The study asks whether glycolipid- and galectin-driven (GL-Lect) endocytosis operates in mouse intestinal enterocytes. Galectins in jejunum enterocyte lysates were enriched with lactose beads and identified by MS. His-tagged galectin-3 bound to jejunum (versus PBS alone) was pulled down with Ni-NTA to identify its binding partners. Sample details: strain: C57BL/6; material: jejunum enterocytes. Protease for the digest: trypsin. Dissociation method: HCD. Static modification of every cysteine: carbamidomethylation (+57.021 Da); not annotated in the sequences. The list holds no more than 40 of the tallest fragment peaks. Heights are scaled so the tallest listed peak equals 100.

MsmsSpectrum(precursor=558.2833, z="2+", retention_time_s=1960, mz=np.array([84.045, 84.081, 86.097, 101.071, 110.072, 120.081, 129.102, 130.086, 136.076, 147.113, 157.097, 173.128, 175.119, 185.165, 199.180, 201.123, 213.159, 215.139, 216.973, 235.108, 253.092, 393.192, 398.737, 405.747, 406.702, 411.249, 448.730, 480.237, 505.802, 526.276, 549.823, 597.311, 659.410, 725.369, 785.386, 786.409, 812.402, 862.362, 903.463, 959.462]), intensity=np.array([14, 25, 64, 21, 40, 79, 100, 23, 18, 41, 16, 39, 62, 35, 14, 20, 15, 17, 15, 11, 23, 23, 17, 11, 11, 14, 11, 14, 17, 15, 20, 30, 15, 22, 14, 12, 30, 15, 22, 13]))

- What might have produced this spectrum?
  GVFSQADVHR [0.99]

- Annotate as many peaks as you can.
  immonium Q-NH3 84.045
immonium Q 101.071
immonium H 110.072
immonium F 120.081
a2+ 129.102
b2+ 157.097
y1+ 175.119
internal FS 235.108
y7++ 406.702
y3+ 411.249
y8++ 480.237
y4+ 526.276
y5+ 597.311
y6+ 725.369
y7+ 812.402
y8+ 959.462

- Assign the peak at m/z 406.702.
  m/z 406.702: y7++, the last 7 residues (SQADVHR), charge 2+.

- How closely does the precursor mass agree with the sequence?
  The theoretical value, m/z 558.2833, yields a relative error of +0.1 ppm.